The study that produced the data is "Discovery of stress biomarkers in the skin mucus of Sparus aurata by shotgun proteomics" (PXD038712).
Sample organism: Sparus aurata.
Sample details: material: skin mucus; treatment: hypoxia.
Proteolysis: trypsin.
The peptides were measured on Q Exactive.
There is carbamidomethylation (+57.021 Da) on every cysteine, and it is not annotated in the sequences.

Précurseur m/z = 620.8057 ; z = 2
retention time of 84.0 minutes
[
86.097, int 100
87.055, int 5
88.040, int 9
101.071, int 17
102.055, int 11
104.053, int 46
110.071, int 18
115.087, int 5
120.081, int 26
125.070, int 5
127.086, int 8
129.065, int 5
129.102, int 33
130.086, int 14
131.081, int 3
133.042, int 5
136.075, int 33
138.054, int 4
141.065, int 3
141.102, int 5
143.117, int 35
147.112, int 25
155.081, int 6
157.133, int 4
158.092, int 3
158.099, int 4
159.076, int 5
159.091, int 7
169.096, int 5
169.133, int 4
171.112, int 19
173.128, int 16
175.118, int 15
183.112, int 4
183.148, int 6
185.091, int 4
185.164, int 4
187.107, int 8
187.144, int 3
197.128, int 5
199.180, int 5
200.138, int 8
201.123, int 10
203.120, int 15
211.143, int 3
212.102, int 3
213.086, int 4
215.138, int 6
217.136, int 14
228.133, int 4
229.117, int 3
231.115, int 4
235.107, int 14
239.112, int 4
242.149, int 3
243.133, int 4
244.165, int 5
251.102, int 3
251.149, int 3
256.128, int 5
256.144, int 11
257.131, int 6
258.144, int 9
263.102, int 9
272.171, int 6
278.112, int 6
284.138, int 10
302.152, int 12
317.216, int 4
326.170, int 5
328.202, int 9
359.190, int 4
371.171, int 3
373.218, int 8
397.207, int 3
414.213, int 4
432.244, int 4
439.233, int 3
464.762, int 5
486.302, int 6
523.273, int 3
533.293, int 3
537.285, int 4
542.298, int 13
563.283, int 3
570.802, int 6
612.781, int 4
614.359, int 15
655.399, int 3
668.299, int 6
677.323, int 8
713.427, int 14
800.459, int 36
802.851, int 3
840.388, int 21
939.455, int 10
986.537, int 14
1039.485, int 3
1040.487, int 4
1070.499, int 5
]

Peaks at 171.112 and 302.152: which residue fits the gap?
The spacing comes out at 131.040. That corresponds to methionine (M), residue mass 131.040.

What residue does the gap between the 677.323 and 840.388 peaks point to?
It works out to 163.065, which fits tyrosine (Y) (residue mass 163.063).

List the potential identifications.
GIMVYNMDAVK (confidence 99%)

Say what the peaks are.
86.097 (immonium L/I), 87.055 (immonium N), 88.040 (immonium D), 104.053 (immonium M), 129.102 (y1-H2O+), 130.086 (y1-NH3+), 136.075 (immonium Y), 143.117 (a2+), 147.112 (y1+), 171.112 (b2+), 284.138 (b3-H2O+), 302.152 (b3+), 317.216 (y3+), 432.244 (y4+), 563.283 (y5+), 677.323 (y6+), 840.388 (y7+), 939.455 (y8+), 1070.499 (y9+)

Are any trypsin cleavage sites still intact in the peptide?
There are none.

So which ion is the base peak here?
m/z 86.097 is identified as immonium L/I, representing the immonium ion of leucine or isoleucine.

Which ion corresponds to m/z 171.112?
Ion b2+ is the peak at m/z 171.112: the first 2 residues (GI), charge 1+.

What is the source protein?
long-chain-fatty-acid--CoA ligase (ACSL3, A0A671XZQ8), residues 252 to 262.